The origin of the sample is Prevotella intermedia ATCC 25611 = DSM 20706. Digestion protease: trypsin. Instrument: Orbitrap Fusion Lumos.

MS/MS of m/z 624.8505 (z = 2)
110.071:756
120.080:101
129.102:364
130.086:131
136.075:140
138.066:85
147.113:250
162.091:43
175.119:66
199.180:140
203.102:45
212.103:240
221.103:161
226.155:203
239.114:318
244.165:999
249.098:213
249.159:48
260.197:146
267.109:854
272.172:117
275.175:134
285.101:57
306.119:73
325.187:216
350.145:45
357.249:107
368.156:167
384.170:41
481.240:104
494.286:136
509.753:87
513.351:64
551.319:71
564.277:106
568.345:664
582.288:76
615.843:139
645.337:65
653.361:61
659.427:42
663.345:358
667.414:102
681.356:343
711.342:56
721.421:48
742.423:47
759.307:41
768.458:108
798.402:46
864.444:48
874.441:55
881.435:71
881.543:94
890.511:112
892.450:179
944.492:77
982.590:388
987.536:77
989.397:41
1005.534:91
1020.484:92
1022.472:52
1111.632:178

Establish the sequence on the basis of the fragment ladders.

The precursor m/z of 624.8505 at charge 2+ translates to a neutral mass of 1247.686 Da.

From the C-terminus, the y series, with water plus one proton (19.018) as its origin:
y1 147.113: +128.095 = K
y2 244.165: +97.052 = P
y3 357.249: +113.084 = L/I
y5 568.345: +211.096 = perhaps N + P (order unknown)
y6 667.414: +99.069 = V
y7 768.458: +101.044 = T
y8 881.543: +113.085 = L/I
y9 982.590: +101.047 = T
y10 1111.632: +129.042 = E
Spacing between the final y ion and MH+: 137.06 = H

Take a proton (1.007) as the start and read the b series from the N-terminus:
b2 267.109: +266.102 = perhaps E + H (order unknown)
b3 368.156: +101.047 = T
b4 481.240: +113.084 = L/I
b5 582.288: +101.048 = T
b6 681.356: +99.068 = V
b8 892.450: +211.094 = perhaps N + P (order unknown)
b9 1005.534: +113.084 = L/I
The last b ion falls 225.15 short of MH+ minus water, which corresponds to perhaps K + P (order unknown)

What the steps support is HETLTV<gap 211.094>LPK; they leave the rest open. Read L as L or I.

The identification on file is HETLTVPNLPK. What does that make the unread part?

211.094: PN, 211.096 by calculation
Whole peptide: calculated 1247.687 Da, measured 1247.686.

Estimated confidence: confident
Fragment ions:
110.07  imm(H)
129.10  y1-H2O
130.09  y1-NH3
147.11  y1
212.10  internal-PN
226.16  y2-H2O
239.11  a2
244.17  y2
249.10  b2-H2O
267.11  b2
325.19  internal-PNL
350.15  b3-H2O
357.25  y3
368.16  b3
481.24  b4
551.32  y5-NH3
564.28  b5-H2O
568.35  y5
582.29  b5
615.84  precursor-H2O^2
653.36  a6
663.35  b6-H2O
667.41  y6
681.36  b6
768.46  y7
874.44  b8-H2O
881.54  y8
892.45  b8
982.59  y9
1005.53  b9
1111.63  y10